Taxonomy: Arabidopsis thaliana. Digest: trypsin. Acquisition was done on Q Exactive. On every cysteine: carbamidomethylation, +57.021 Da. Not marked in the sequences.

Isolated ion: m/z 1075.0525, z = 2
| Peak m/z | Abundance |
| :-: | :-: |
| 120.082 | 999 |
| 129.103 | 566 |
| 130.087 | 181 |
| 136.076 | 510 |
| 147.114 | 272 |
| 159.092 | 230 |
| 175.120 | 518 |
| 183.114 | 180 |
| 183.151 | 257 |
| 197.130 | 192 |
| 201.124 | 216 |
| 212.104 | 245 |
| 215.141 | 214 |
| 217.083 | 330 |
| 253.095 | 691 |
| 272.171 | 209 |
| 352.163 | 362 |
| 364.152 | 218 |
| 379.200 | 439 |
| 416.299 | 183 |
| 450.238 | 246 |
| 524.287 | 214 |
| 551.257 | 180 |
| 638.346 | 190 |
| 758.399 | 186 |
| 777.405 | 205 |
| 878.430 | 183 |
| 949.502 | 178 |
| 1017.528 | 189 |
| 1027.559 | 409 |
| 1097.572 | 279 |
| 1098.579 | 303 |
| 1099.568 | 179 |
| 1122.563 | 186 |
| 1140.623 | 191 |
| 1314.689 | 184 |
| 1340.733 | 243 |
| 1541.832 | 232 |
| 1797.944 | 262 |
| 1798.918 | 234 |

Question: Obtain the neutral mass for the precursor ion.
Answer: Mass (neutral) 2148.090 Da, computed as (m/z − 1.00728) × 2.

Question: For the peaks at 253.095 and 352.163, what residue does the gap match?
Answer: The residue matching the gap of 99.068 is valine (V), residue mass 99.068.

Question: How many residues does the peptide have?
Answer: Peptide length = 19 residues.

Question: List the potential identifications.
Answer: DHVGEAAESLIHLFCVVPR
Confidence: 0.99
Could also be: n/a

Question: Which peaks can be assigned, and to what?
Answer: {"y1": 175.120, "y2": 272.171, "y6": 777.405, "y8": 1027.559, "y9": 1140.623, "y11": 1340.733, "y16": 1797.944, "y18++": 1017.528, "b2": 253.095, "b3": 352.163, "b11": 1122.563, "immonium F": 120.082}

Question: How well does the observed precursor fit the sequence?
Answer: A theoretical m/z of 1075.0466 puts the error at +5.5 ppm.

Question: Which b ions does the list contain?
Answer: b2, b3 and b11.